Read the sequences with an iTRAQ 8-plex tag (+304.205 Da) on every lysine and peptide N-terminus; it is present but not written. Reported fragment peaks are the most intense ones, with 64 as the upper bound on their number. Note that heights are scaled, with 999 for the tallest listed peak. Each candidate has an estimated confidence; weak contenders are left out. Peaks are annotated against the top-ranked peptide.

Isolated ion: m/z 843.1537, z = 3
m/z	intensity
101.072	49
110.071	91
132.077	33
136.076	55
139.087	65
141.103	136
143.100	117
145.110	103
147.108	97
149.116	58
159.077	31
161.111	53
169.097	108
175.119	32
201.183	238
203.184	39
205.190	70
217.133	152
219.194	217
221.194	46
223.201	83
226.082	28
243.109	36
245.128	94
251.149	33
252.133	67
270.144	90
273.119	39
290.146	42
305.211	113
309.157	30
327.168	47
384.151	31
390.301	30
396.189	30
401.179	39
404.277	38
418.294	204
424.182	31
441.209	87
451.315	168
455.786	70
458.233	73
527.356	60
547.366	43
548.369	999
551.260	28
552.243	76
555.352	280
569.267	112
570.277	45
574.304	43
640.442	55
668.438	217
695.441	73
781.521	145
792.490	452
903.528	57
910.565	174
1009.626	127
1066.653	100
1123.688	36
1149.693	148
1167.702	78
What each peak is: 451.315 y1 | 548.369 y2 | 695.441 y3 | 792.490 y4 | 418.294 b1 | 555.352 b2 | 668.438 b3 | 781.521 b4 | 910.565 b5 | 455.786 b5(2+) | 1009.626 b6 | 1066.653 b7 | 1167.702 b8 | 903.528 y5-17 | 1149.693 b8-18 | 390.301 a1 | 527.356 a2 | 640.442 a3 | 141.103 internal PA-28 | 159.077 internal GT | 169.097 internal PA | 217.133 internal PF-28 | 243.109 internal NQ | 245.128 internal PF | 251.149 internal HI | 252.133 internal TPA-18 | 270.144 internal TPA | 273.119 internal TGN | 327.168 internal GTPA | 401.179 internal TGNQ | 441.209 internal PATGN | 569.267 internal PATGNQ | 101.072 immonium Q | 110.071 immonium H | 305.211 tag ion
Potential peptides:
1. LHIIEVGTPATGNQPFPK (confidence 0.99)
Chemical formula: C102[13C]14H187N29[15N]2O31
Calculated monoisotopic mass: 2526.4420 Da
Error: -1.1 ppm
Backbone bonds with an ion: 12 of 17
Observed mass: 2526.439 Da

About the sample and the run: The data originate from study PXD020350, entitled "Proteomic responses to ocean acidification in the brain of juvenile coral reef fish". Species sampled: Acanthochromis polyacanthus. Recorded for this sample: material: whole brain; time: juvenile, 5 weeks old; extract: protein, tryptic peptides, SCX fractionated; mixed channels: control and elevated CO2 (short-term, long-term, inter-generational) for sensitive and tolerant parental phenotypes. Enzyme used for proteolysis: trypsin. Recorded on Q Exactive HF.